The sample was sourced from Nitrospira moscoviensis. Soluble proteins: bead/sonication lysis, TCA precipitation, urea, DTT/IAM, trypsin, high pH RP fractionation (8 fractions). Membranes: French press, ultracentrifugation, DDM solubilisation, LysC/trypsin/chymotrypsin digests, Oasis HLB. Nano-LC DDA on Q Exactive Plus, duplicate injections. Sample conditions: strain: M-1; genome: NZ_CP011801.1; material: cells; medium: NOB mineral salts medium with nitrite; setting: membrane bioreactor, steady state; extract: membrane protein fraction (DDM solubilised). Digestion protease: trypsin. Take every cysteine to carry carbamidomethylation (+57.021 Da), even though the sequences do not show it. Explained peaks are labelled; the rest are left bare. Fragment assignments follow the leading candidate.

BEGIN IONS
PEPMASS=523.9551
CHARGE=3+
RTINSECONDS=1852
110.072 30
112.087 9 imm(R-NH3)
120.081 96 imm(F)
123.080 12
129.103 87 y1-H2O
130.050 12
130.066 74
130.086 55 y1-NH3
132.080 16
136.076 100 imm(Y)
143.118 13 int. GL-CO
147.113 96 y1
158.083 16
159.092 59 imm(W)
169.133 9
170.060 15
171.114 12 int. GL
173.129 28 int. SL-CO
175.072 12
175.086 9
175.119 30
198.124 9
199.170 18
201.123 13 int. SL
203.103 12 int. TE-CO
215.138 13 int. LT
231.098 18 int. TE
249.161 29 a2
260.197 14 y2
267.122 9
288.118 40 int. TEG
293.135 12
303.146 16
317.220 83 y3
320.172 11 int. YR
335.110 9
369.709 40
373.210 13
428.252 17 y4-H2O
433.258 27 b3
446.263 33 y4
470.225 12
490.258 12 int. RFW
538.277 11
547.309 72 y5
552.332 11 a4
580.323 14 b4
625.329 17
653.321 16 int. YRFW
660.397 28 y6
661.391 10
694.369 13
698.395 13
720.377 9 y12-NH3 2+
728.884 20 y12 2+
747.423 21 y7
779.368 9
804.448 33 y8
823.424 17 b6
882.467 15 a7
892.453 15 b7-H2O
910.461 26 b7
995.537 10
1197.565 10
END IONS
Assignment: LYRFWGSLTEGLK
Match probability: 0.99
Alternative assignments: none
Modifications: none; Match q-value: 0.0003; Protein: Tetracenomycin polyketide synthesis 8-O-methyl transferase TcmO (tcmO, A0A0K2GC41); Location: 106-118; Species: Nitrospira moscoviensis; Precursor neutral mass: 1568.843 Da; Order not fixed by the main ion series: Y2-R3